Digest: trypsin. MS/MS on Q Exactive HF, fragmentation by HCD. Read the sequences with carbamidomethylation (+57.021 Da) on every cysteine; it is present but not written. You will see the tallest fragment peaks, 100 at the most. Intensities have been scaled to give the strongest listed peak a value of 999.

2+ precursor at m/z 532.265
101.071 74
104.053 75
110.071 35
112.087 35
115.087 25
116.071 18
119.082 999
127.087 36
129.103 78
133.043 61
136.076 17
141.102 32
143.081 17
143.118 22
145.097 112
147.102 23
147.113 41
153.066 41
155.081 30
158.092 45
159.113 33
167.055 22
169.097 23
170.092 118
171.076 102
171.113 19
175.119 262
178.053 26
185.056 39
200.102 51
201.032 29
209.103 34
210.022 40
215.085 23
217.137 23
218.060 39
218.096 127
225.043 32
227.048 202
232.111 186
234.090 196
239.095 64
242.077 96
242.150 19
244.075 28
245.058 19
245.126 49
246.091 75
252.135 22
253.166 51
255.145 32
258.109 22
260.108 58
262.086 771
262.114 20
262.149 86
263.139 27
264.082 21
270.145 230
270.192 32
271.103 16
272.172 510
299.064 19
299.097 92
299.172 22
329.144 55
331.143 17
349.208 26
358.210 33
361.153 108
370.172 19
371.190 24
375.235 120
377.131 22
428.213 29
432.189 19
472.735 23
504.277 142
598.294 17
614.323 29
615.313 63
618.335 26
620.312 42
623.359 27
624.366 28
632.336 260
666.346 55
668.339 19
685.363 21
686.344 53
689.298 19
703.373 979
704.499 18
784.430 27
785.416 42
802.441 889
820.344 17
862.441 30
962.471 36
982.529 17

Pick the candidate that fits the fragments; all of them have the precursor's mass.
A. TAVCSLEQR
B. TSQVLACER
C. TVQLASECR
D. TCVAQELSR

D, sequence TCVAQELSR. Matching the b and y ions to the spectrum gives 4 for A, 2 for B, 2 for C and 12 for D.

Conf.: 99%
Annotated peaks:
* 175.12 = y1
* 262.15 = y2
* 375.24 = y3
* 504.28 = y4
* 632.34 = y5
* 703.37 = y6
* 802.44 = y7
* 962.47 = y8
* 262.09 = b2
* 361.15 = b3
* 432.19 = b4
* 689.30 = b6
* 158.09 = y1-NH3
* 245.13 = y2-NH3
* 358.21 = y3-NH3
* 614.32 = y5-H2O
* 615.31 = y5-NH3
* 685.36 = y6-H2O
* 686.34 = y6-NH3
* 784.43 = y7-H2O
* 785.42 = y7-NH3
* 472.74 = y8-H2O(2+)
* 244.08 = b2-H2O
* 234.09 = a2
* 143.12 = internal-VA-CO
* 171.11 = internal-VA
* 200.10 = internal-AQ
* 232.11 = internal-CV-CO
* 258.11 = internal-QE
* 260.11 = internal-CV
* 299.17 = internal-VAQ
* 329.14 = internal-AQE
* 331.14 = internal-CVA
* 371.19 = internal-QEL
* 428.21 = internal-VAQE
* 101.07 = imm Q
* 112.09 = imm R-NH3
* 133.04 = imm C(cam)